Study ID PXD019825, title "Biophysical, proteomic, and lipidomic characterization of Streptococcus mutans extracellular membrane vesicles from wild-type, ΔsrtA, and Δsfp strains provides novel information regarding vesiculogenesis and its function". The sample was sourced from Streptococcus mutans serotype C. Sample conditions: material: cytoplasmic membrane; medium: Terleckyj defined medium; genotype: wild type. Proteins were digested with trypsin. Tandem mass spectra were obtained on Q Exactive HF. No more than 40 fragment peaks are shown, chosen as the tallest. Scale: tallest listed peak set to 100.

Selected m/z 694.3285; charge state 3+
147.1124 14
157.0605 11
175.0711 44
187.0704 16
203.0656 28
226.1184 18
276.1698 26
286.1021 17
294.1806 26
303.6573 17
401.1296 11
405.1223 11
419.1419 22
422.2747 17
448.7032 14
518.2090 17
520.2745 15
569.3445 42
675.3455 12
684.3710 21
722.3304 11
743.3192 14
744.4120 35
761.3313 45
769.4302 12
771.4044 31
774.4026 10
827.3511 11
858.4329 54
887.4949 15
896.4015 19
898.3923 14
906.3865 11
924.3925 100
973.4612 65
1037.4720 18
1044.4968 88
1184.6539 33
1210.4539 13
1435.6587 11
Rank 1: DSTDVKDYIADSSDFKFK
Chance of being right: 99%
Not ruled out: n/a
PTMs: none; Molecular formula: C92H137N21O34; Precursor error: -0.0 ppm; Share of listed intensity explained: 78%; Backbone bonds with an ion: 15 of 17; Precursor neutral mass: 2079.964 Da; Order not fixed by the main ion series: D1-S2, T3-D4
Explained peaks:
147.1124: y1
175.0711: a2
187.0704: int AD
203.0656: b2
276.1698: y2-H2O
286.1021: b3-H2O
294.1806: y2
401.1296: b4-H2O
405.1223: int DSSD
419.1419: b4
422.2747: y3
518.2090: b5
520.2745: int KDYI
569.3445: y4
684.3710: y5
743.3192: b7-H2O
761.3313: b7
771.4044: y6
858.4329: y7
896.4015: a8
906.3865: b8-H2O
924.3925: b8
973.4612: y8
1037.4720: b9
1044.4968: y9
1435.6587: y12